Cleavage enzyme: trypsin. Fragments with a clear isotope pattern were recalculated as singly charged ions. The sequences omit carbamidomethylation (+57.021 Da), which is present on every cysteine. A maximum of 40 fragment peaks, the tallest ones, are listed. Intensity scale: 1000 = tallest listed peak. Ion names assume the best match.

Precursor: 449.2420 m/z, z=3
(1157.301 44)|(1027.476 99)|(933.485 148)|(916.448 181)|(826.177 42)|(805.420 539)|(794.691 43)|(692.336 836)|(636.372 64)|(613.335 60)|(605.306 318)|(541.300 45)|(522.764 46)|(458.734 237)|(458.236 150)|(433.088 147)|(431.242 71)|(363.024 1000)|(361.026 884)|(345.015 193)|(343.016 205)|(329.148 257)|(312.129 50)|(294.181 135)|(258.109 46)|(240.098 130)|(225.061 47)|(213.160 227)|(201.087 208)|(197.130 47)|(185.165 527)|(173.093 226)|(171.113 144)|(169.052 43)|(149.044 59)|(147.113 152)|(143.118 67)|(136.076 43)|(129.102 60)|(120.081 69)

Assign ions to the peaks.
m/z 120.08: F immonium
m/z 129.10: y1-H2O
m/z 143.12: VA-CO internal
m/z 147.11: y1
m/z 171.11: VA internal
m/z 173.09: AE-CO internal
m/z 185.17: a2
m/z 201.09: AE internal
m/z 213.16: b2
m/z 240.10: EQ-H2O internal
m/z 258.11: EQ internal
m/z 294.18: y2
m/z 312.13: SSH internal
m/z 329.15: AEQ internal
m/z 431.24: y3
m/z 458.24: y8-H2O++
m/z 458.73: y8-NH3++
m/z 522.76: y9-H2O++
m/z 541.30: b5
m/z 605.31: y5
m/z 636.37: b6-H2O
m/z 692.34: y6
m/z 805.42: y7
m/z 916.45: y8-NH3
m/z 933.49: y8

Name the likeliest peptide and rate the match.
IVAEQLSSSHFK (99%)

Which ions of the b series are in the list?
b2 and b5.

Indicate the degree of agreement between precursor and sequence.
That is an error of +0.3 ppm, since the calculated m/z is 449.2419.

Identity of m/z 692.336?
Peak at m/z 692.336, assigned y6: the last 6 residues (SSSHFK), charge 1+.